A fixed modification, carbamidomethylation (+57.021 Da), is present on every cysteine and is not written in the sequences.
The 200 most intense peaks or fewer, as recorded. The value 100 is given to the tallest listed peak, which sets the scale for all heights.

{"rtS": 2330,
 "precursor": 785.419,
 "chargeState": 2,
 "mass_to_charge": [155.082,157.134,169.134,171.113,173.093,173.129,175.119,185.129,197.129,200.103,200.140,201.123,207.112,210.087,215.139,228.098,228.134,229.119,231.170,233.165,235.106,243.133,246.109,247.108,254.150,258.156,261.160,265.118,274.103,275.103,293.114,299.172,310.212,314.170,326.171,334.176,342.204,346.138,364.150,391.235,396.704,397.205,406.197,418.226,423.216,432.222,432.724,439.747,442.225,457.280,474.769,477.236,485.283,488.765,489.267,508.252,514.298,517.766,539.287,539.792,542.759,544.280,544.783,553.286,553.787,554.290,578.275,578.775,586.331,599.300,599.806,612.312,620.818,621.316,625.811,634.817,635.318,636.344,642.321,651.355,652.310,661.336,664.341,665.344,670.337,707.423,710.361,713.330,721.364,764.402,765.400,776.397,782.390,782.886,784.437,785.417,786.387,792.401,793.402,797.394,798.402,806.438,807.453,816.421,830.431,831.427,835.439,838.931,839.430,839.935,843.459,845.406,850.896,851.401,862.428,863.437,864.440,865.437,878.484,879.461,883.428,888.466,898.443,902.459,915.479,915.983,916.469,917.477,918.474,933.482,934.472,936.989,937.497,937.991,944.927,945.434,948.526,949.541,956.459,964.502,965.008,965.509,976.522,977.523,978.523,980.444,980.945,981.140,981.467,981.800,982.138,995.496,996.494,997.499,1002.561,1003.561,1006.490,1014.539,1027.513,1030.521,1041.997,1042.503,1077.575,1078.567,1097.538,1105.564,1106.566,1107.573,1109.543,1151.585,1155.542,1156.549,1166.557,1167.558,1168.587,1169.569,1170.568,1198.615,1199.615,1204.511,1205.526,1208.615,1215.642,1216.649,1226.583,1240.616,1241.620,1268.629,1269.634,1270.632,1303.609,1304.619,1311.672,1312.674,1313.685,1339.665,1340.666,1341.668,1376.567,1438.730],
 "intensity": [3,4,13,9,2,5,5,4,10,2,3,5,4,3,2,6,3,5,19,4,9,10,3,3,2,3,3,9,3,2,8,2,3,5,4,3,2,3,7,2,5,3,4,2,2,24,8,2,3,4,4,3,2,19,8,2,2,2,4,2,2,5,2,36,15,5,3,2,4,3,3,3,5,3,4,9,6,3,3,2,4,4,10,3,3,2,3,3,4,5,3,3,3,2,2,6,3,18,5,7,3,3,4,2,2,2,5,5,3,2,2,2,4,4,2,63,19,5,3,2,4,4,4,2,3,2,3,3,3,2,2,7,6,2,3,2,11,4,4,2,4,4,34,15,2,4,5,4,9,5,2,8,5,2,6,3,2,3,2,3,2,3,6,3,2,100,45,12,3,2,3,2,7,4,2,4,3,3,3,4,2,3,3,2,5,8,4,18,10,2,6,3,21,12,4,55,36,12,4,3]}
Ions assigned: 231.170 -> y2; 258.156 -> b2; 508.252 -> b4; 664.341 -> b6; 721.364 -> b7; 792.401 -> b8; 396.704 -> b8^2+; 863.437 -> b9; 432.222 -> b9^2+; 976.522 -> b10; 488.765 -> b10^2+; 1105.564 -> b11; 553.286 -> b11^2+; 1268.629 -> b12; 634.817 -> b12^2+; 1339.665 -> b13; 670.337 -> b13^2+; 1438.730 -> b14; 423.216 -> b9-18^2+; 544.280 -> b11-18^2+; 625.811 -> b12-18^2+; 661.336 -> b13-18^2+; 636.344 -> a6; 764.402 -> a8; 835.439 -> a9; 948.526 -> a10; 1077.575 -> a11; 1311.672 -> a13; 785.417 -> precursor^2+; 157.134 -> internal AI-28; 171.113 -> internal AV; 185.129 -> internal AI; 200.103 -> internal GAA; 207.112 -> internal YA-28; 215.139 -> internal IE-28; 228.134 -> internal VGA; 235.106 -> internal YA; 243.133 -> internal IE; 265.118 -> internal EY-28; 275.103 -> internal EY-18; 293.114 -> internal EY; 299.172 -> internal VGAA; 314.170 -> internal AIE; 334.176 -> internal YAV; 346.138 -> internal EYA-18; 364.150 -> internal EYA; 406.197 -> internal IEY; 477.236 -> internal AIEY; 397.205 -> b8^2+ isotope; 432.724 -> b9^2+ isotope; 489.267 -> b10^2+ isotope; 544.783 -> b11-18^2+ isotope; 553.787 -> b11^2+ isotope; 554.290 -> b11^2+ 2nd isotope; 635.318 -> b12^2+ isotope; 665.344 -> b6 isotope; 765.400 -> a8 isotope; 793.402 -> b8 isotope; 864.440 -> b9 isotope; 865.437 -> b9 2nd isotope; 977.523 -> b10 isotope; 978.523 -> b10 2nd isotope; 1106.566 -> b11 isotope; 1107.573 -> b11 2nd isotope; 1269.634 -> b12 isotope; 1270.632 -> b12 2nd isotope; 1312.674 -> a13 isotope; 1313.685 -> a13 2nd isotope; 1340.666 -> b13 isotope; 1341.668 -> b13 2nd isotope
Peptide matches:
* TRYSGVGAAIEYAVL - 99%
Chemical formula: C71H112N18O22 | Matched intensity: 64% | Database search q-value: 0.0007 | Order not fixed by the main ion series: T1-R2, Y3-S4, G5-V6

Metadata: The sample was sourced from Nicotiana benthamiana. Sample conditions: material: leaf; treatment: vehicle (DMSO). Protease used: trypsin. The instrument was Q Exactive, and the fragmentation method was HCD.